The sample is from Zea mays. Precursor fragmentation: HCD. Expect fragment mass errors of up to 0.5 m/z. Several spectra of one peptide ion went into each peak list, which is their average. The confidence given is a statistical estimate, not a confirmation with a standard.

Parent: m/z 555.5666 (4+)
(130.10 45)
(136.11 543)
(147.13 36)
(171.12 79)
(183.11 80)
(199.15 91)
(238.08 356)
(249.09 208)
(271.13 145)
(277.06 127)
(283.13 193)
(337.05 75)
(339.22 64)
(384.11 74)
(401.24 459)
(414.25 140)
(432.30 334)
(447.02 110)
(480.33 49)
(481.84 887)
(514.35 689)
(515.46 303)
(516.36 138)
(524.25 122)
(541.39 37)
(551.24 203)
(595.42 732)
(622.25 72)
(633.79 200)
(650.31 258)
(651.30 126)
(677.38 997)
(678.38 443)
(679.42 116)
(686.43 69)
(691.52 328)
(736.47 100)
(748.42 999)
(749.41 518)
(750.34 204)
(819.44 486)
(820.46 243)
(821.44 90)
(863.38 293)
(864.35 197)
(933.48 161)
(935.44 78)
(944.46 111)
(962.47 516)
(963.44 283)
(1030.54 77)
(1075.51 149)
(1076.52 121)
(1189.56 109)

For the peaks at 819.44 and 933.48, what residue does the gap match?
The residue matching the gap of 114.04 is asparagine (N), residue mass 114.04.

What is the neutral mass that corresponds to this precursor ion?
With 1.00728 as the proton mass, (m/z − 1.00728) × 4 = 2218.237 Da.

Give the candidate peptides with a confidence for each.
IYHHVVGGVLNPNAAYLILR, probability 99%

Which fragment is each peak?
y6 at 748.42 | y5 at 677.38 | b9^2 at 481.84 | b11^2 at 595.42 | y4 at 514.35 | imm. Y at 136.11 | b9 at 962.47 | y7 at 819.44 | y3 at 401.24 | y5 isotope at 678.38 | b8^2 at 432.30 | y4 isotope at 515.46 | b8 at 863.38 | b9 isotope at 963.44 | b5 at 650.31 | y7 isotope at 820.46 | a2 at 249.09 | b4 at 551.24 | b8 isotope at 864.35 | y8 at 933.48 | b10 at 1075.51 | y2-17 at 271.13 | b3 at 414.25 | b2 at 277.06 | b5 isotope at 651.30 | b10 isotope at 1076.52 | b9-18 at 944.46 | b11 at 1189.56 | y9 at 1030.54 | a5 at 622.25 | y5^2 at 339.22

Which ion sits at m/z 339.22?
Peak m/z 339.22 -> y5^2: the last 5 residues (YLILR), charge 2+.

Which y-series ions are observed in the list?
y3, y4, y5, y6, y7, y8 and y9.

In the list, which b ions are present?
b2, b3, b4, b5, b8, b9, b10 and b11.

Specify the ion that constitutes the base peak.
The peak at m/z 748.42 is y6: the last 6 residues (AYLILR), charge 1+.